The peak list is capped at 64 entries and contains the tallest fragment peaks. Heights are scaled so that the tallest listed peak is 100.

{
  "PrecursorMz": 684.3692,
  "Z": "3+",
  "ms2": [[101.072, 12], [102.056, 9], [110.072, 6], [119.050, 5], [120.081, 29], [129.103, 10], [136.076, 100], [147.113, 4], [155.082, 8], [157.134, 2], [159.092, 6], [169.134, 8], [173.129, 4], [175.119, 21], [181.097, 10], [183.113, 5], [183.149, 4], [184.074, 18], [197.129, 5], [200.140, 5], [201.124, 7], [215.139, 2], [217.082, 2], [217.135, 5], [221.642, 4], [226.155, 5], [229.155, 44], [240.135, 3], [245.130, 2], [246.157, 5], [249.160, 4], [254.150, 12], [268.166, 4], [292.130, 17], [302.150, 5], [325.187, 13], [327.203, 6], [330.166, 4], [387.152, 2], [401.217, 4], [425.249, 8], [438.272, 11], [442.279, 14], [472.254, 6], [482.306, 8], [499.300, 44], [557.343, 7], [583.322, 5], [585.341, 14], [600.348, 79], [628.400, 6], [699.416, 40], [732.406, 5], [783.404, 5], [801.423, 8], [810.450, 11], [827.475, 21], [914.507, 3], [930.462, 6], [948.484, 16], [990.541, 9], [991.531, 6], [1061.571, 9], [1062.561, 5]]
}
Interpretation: FPGVALFSEIYQVTGPVAR (prob. 0.99)
Molecular formula: C97H147N23O26; Calculated mass: 2050.0888 Da; Precursor mass error: -1.5 ppm; Matched intensity: 78%; Bond coverage: 15 of 18; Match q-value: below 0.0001; Residues the ladder does not order: F1-P2, S8-E9, P16-V17
Ions assigned:
101.072,imm. Q
102.056,imm. E
120.081,imm. F
136.076,imm. Y
155.082,internal PG
169.134,internal PV-CO
173.129,internal VT-CO
175.119,y1
183.113,internal VT-H2O
197.129,internal PV
201.124,internal VT
217.082,internal SE
217.135,a2
221.642,y4++
245.130,b2
246.157,y2
254.150,internal PGV
268.166,internal PVA
292.130,internal YQ
302.150,b3
325.187,internal PGVA
330.166,internal SEI
401.217,b4
425.249,y4-NH3
438.272,internal PGVAL
442.279,y4
472.254,b5
499.300,y5
557.343,a6
583.322,y6-NH3
585.341,b6
600.348,y6
699.416,y7
732.406,b7
801.423,b8-H2O
810.450,y8-NH3
827.475,y8
930.462,b9-H2O
948.484,b9
990.541,y9
1061.571,b10

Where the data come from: The sample derives from Neurospora crassa. Sample details: strain: FGSC 2489; genotype: wild type; medium: Vogel's salts, pre-grown on 2% sucrose; treatment: cellobiose; dose: 0.5%; time: 2 minute. Proteolysis: trypsin. Instrument | Q Exactive.